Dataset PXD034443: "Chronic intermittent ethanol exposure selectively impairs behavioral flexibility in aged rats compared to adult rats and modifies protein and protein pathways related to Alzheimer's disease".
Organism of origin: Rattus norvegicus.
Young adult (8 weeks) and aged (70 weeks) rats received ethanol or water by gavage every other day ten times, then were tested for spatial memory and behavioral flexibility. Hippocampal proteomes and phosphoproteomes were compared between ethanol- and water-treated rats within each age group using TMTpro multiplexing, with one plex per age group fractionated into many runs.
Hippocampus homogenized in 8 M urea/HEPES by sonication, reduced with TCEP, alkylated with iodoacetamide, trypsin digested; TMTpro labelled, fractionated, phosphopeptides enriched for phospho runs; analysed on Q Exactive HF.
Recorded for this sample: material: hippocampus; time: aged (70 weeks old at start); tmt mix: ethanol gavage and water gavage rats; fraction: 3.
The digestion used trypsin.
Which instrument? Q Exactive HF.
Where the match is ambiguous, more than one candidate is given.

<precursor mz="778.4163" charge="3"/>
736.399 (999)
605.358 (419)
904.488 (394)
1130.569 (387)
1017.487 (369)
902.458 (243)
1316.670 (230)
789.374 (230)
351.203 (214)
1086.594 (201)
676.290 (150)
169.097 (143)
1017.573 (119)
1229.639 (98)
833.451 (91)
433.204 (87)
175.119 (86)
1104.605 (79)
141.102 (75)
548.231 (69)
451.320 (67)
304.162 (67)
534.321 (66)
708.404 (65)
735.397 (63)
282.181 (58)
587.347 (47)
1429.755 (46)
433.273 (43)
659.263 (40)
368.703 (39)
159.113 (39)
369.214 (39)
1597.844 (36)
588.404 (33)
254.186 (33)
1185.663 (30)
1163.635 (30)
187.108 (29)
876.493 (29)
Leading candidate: (+304.21)-QTAMPAISVLDLLQDEER (almost certain)
PTMs: a TMTpro tag on the N-terminus | Formula: C94[13C]7H170N24[15N]2O34S | Theoretical neutral mass: 2332.2269 Da | Mass error: +0.1 ppm | Bonds covered: 17 of 17 | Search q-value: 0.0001 | Species: Rattus norvegicus | Observed mass: 2332.227 Da
Peak annotations: int(PA-CO) = 141.10, int(SV-CO) = 159.11, int(PA) = 169.10, y1 = 175.12, int(SV) = 187.11, int(PAI) = 282.18, y2 = 304.16, int(PAIS) = 369.21, y3 = 433.20, b1 = 433.27, b2 = 534.32, y4 = 548.23, b3-H2O = 587.35, b3 = 605.36, y5-NH3 = 659.26, y5 = 676.29, a4 = 708.40, b4 = 736.40, y6 = 789.37, b5 = 833.45, a6 = 876.49, y7 = 902.46, b6 = 904.49, y8 = 1017.49, b7 = 1017.57, b8-H2O = 1086.59, b8 = 1104.61, y9 = 1130.57, b9-H2O = 1185.66, y10 = 1229.64, y11 = 1316.67, y12 = 1429.76, y14 = 1597.84